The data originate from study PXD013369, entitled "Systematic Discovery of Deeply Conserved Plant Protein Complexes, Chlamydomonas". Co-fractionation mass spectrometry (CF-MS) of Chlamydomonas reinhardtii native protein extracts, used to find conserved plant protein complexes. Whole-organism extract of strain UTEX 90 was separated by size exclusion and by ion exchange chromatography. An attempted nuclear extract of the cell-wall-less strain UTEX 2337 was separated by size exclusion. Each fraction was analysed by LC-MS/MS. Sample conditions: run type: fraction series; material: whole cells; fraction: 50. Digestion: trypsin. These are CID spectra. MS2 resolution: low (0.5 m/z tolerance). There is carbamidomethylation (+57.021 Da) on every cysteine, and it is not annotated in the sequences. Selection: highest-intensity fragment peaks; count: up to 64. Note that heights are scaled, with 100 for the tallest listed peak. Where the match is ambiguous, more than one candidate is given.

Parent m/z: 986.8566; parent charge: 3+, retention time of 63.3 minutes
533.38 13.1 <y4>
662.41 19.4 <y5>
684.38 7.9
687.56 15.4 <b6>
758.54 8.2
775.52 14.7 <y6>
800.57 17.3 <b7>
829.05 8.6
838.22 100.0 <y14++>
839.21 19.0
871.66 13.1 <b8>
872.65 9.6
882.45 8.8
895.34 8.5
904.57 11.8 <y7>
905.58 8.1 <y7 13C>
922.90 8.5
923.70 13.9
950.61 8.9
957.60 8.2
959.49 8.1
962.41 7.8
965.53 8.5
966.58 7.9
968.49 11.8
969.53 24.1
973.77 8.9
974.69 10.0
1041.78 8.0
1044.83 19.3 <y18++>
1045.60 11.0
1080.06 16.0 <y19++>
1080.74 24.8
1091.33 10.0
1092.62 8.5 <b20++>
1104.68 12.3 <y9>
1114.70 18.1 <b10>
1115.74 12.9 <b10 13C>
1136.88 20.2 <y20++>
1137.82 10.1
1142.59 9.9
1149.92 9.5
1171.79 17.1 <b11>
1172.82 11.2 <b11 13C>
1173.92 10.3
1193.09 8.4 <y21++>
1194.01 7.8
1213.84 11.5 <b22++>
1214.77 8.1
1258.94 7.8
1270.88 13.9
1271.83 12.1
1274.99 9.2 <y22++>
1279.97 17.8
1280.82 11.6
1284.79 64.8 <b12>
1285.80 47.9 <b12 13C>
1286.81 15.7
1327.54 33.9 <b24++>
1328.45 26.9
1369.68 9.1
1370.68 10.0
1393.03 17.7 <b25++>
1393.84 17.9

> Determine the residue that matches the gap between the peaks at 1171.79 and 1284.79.
The separation is 113.00, consistent with leucine or isoleucine (L/I) at residue mass 113.08.

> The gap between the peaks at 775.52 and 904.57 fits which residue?
Peak-to-peak difference 129.05; matches glutamate (E), residue mass 129.04.

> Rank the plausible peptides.
1. LALIYILAQDGLPSEQELSELEQVMR, probability 0.99

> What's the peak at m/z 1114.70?
The peak at m/z 1114.70 is the ion b10, which here means the first 10 residues (LALIYILAQD), charge 1+.